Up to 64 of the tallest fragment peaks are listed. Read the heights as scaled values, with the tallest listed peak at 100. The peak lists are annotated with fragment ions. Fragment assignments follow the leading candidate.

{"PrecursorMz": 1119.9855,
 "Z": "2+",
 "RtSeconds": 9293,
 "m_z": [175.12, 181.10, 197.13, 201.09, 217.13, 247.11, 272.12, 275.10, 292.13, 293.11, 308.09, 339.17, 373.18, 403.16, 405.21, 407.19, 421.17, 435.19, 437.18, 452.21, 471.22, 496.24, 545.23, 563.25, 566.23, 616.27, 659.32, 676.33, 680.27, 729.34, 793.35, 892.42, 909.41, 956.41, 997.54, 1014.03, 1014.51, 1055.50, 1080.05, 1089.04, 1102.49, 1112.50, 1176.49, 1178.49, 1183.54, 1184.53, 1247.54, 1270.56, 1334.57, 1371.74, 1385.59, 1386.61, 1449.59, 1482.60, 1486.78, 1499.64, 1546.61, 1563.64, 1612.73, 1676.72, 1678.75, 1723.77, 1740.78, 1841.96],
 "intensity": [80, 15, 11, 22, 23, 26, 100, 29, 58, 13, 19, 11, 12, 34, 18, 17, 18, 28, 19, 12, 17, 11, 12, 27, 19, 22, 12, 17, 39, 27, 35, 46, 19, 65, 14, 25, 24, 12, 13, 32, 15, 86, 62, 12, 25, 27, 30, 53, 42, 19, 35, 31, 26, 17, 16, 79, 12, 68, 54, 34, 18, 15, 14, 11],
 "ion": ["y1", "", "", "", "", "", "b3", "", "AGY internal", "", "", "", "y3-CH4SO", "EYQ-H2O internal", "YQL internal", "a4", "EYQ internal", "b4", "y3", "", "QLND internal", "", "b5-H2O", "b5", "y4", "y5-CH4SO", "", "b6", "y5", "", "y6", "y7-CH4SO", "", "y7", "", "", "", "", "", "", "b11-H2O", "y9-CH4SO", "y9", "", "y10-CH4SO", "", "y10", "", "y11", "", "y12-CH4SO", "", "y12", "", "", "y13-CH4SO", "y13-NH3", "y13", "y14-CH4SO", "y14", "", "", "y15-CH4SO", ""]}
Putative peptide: AAEYQLNDSAGYYLNEM(ox)DR
Assignment confidence: 0.99
Modified residues: oxidation on M17; Chemical formula: C95H139N25O36S; Precursor error: +1.3 ppm; Intensity explained: 68%; Bond coverage: 14 of 18; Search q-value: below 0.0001; Species: Danio rerio; Observed mass: 2237.956 Da; Residues the ladder does not order: A1-E3, G11-Y12, M17-D18

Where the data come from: Material from Danio rerio was analysed. TCA precipitation, PreOmics iST tryptic digestion, C18 nanoLC (180 min gradient), Q Exactive Plus DDA top10 positive mode, label-free spectral counts. The sample: material: whole brain homogenate. The protease here was trypsin.